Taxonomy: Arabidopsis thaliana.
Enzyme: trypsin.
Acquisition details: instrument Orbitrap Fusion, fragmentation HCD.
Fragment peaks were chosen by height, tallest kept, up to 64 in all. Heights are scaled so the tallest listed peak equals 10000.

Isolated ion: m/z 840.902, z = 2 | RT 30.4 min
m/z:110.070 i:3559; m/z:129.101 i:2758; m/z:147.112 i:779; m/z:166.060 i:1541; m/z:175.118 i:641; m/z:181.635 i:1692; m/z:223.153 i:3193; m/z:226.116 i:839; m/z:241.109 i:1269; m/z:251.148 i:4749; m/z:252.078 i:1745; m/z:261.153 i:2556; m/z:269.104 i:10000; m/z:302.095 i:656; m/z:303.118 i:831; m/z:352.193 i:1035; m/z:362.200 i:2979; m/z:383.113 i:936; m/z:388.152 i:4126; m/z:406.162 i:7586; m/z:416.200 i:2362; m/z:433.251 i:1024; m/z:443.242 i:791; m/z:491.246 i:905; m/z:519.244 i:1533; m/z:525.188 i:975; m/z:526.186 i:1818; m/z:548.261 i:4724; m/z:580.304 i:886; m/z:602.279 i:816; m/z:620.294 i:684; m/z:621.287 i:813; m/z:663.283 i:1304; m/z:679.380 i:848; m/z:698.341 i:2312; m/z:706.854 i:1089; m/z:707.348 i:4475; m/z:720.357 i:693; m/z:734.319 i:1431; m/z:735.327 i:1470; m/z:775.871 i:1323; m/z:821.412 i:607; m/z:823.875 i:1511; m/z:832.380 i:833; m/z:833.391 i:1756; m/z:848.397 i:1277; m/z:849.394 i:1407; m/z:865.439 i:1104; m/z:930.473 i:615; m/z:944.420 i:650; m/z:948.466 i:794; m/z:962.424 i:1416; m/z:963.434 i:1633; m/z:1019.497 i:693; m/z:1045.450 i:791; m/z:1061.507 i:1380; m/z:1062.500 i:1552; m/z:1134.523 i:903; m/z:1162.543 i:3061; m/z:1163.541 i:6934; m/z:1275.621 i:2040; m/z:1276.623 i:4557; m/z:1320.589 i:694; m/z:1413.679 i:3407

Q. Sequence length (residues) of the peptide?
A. A total of 15 residues.

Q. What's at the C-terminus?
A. Lysine (K)

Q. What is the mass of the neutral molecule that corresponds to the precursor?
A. Taking the proton mass 1.00728 off the m/z and then multiplying by 2 gives 1679.789 Da.

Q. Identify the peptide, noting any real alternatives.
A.
- MHHLTVEVADGETNK - 99%

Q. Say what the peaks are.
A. 147.112 y1 +K; 261.153 y2 +N; 362.200 y3 +T; 491.246 y4 +E; 548.261 y5 +G; 663.283 y6 +D; 734.319 y7 +A; 833.391 y8 +V; 962.424 y9 +E; 1061.507 y10 +V; 1162.543 y11 +T; 1275.621 y12 +L; 706.854 y13^2 +H; 269.104 b2 +MH; 406.162 b3 +H; 519.244 b4 +L; 620.294 b5 +T; 848.397 b7 +VE; 129.101 y1-H2O; 944.420 y9-H2O; 698.341 y13-NH3^2; 388.152 b3-H2O; 602.279 b5-H2O; 241.109 a2; 832.380 prec-NH3^2; 223.153 internal HL-CO; 251.148 internal HL; 302.095 internal DGE; 352.193 internal HLT; 110.070 immonium H; 963.434 y9 M+1

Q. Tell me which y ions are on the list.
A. y1, y2, y3, y4, y5, y6, y7, y8, y9, y10, y11, y12 and y13.

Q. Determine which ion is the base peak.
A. m/z 269.104 is b2: the first 2 residues (MH), charge 1+.

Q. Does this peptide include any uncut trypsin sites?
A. No missed sites.